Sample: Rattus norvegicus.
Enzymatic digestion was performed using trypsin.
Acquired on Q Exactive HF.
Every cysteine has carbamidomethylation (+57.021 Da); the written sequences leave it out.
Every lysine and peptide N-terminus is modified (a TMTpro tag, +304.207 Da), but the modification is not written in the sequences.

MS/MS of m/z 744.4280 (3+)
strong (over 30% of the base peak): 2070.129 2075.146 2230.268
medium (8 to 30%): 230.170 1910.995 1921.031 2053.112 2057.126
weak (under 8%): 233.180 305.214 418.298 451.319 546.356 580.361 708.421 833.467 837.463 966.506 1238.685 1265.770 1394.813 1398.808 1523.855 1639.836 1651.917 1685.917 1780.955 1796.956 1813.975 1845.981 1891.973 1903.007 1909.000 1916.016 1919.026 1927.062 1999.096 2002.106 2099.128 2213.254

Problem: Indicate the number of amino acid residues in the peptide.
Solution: 11 amino acid residues.

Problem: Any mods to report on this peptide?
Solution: No modifications to list.

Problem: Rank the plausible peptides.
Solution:
#1 LQSAEKEEQEK (0.99)

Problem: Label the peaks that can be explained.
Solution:
305.214 → whole tag
418.298 → b1
451.319 → y1
546.356 → b2
580.361 → y2
708.421 → y3
833.467 → b5
837.463 → y4
966.506 → y5
1265.770 → b6
1394.813 → b7
1398.808 → y6
1523.855 → b8
1651.917 → b9
1685.917 → y9
1780.955 → b10
1796.956 → y10-NH3
1813.975 → y10

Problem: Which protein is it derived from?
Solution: Synaptotagmin-1 (Syt1, P21707), residues 262 to 272.

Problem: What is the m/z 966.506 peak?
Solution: At m/z 966.506: y5, corresponding to the last 5 residues (EEQEK), charge 1+.

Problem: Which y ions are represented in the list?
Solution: y1, y2, y3, y4, y5, y6, y9 and y10.